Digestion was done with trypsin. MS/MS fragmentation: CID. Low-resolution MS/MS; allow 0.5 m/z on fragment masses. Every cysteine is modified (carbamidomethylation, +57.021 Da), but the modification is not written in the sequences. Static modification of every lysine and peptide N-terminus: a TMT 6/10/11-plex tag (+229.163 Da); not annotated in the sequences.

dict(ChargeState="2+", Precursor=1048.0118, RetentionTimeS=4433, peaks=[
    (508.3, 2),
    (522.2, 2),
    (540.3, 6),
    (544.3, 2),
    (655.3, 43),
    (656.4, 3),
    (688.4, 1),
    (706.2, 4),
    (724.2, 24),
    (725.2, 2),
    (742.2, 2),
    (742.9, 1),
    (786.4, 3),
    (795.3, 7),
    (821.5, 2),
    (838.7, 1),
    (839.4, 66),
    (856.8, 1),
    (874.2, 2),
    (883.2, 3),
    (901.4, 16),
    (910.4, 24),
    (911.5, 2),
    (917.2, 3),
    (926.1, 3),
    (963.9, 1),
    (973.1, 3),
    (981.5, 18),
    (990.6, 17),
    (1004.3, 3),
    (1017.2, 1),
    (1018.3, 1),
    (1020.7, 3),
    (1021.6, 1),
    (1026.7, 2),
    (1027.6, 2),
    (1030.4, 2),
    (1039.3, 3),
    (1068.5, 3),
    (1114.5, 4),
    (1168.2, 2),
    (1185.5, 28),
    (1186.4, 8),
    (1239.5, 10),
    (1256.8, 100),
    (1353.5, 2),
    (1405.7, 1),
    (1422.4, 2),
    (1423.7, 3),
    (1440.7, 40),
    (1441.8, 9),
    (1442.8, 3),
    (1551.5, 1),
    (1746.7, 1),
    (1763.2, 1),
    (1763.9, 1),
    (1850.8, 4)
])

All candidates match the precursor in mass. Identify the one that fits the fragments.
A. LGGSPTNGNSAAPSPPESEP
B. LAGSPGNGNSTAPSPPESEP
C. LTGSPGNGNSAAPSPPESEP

LGGSPTNGNSAAPSPPESEP, choice A.

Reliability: firm
Peak assignments: 655.3 (y6), 839.4 (y8 +PS), 910.4 (y9 +A), 981.5 (y10 +A), 1068.5 (y11 +S), 1239.5 (y13 +GN), 1353.5 (y14 +N), 544.3 (b4), 1027.6 (b9), 1114.5 (b10 +S), 1185.5 (b11 +A), 1440.7 (b14 +APS), 1763.9 (b17 +PPE), 1850.8 (b18 +S), 540.3 (y5-18), 724.2 (y7-18), 821.5 (y8-18), 1423.7 (b14-17), 656.4 (y6 M+1), 725.2 (y7-18 M+1), 911.5 (y9 M+1), 1186.4 (b11 M+1), 1441.8 (b14 M+1)